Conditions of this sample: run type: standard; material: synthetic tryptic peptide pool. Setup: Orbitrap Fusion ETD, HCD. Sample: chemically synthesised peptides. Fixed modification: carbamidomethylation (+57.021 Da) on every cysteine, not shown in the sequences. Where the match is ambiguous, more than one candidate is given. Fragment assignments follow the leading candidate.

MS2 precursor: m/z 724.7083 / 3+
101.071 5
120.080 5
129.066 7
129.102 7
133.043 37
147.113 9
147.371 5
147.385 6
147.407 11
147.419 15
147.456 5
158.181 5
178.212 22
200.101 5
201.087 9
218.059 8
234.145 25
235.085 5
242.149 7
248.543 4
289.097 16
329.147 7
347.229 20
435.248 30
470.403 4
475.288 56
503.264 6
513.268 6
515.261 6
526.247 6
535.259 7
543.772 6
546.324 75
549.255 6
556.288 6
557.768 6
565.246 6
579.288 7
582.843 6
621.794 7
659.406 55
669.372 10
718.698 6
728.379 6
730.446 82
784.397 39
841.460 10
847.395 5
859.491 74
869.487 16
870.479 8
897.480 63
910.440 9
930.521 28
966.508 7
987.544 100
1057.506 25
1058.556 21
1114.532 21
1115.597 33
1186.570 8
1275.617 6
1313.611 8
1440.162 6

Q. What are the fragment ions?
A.
| m/z | ion |
|---|---|
| 147.113 | y1 |
| 234.145 | y2 |
| 347.229 | y3 |
| 475.288 | y5 |
| 546.324 | y6 |
| 659.406 | y7 |
| 730.446 | y8 |
| 859.491 | y9 |
| 930.521 | y10 |
| 987.544 | y11 |
| 1115.597 | y13 |
| 1275.617 | y14 |
| 784.397 | b7 |
| 897.480 | b8 |
| 1057.506 | b9 |
| 1114.532 | b10 |
| 557.768 | b10^2+ |
| 621.794 | b12^2+ |
| 1313.611 | b13 |
| 129.102 | y1-H2O |
| 841.460 | y9-H2O |
| 549.255 | b10-NH3^2+ |
| 869.487 | a8 |
| 718.698 | precursor-H2O^3+ |
| 101.071 | int GA-CO |
| 129.066 | int GA |
| 200.101 | int AGA |
| 201.087 | int AE |
| 218.059 | int CG |
| 242.149 | int LAG |
| 289.097 | int CGA |
| 329.147 | int AGAE |
| 133.043 | imm(C(cam)) |
| 870.479 | a8 isotope |

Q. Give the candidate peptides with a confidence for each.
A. LDLRDNGLCGAGAEALAGALSK 0.99

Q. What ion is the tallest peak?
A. m/z 987.544 is identified as y11, representing the last 11 residues (GAEALAGALSK), charge 1+.

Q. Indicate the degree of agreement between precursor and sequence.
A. The mass error is +1.2 ppm, as the calculated m/z is 724.7074.

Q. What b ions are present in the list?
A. b7, b8, b9, b10, b12 and b13.

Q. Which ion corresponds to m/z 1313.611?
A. m/z 1313.611 is identified as b13, representing the first 13 residues (LDLRDNGLCGAGA), charge 1+.